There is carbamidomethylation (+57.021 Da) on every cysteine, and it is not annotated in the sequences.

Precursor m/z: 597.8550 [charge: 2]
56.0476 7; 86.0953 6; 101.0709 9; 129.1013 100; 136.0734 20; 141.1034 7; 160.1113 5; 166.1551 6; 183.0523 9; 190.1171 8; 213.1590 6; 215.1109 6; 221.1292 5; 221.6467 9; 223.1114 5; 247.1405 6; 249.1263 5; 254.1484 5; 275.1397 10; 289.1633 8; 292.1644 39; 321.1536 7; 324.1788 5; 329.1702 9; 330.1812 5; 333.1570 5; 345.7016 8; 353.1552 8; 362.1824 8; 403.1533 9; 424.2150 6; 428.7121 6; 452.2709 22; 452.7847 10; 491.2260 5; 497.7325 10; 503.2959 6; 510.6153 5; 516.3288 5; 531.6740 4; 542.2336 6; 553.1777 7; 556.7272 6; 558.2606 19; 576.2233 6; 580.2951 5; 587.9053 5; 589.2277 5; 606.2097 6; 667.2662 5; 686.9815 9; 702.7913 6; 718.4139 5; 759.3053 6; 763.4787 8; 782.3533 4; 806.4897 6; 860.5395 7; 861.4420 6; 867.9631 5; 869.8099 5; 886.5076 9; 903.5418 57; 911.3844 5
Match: YKPAYLLK(carb)R, 0.40; other, 0.60
Observed mass: 1193.695 Da
Ions assigned: Imm-L/I at 86.0953; Imm-Y at 136.0734; b2-NH3 at 275.1397; b2 at 292.1644; y7^2 at 452.2709; y8^2 at 516.3288; y5-NH3 at 718.4139; y6 at 806.4897; y7-NH3 at 886.5076; y7 at 903.5418

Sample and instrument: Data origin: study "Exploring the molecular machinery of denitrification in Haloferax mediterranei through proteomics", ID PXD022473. This one is from Haloferax mediterranei ATCC 33500. Sample details: strain: R-4 (ATCC 33500); material: membrane fraction (detergent micelles); genotype: wild type; treatment: anaerobic with 50 mM nitrate (denitrifying); time: 6 days anaerobic incubation; medium: 20% salt water with 0.5% yeast extract; extract: Triton X-100 solubilised membrane proteins; method: reversed-phase peptide LC, positive ESI QTOF, Auto MS/MS. Proteolytic enzyme: trypsin. Frag. method: CID.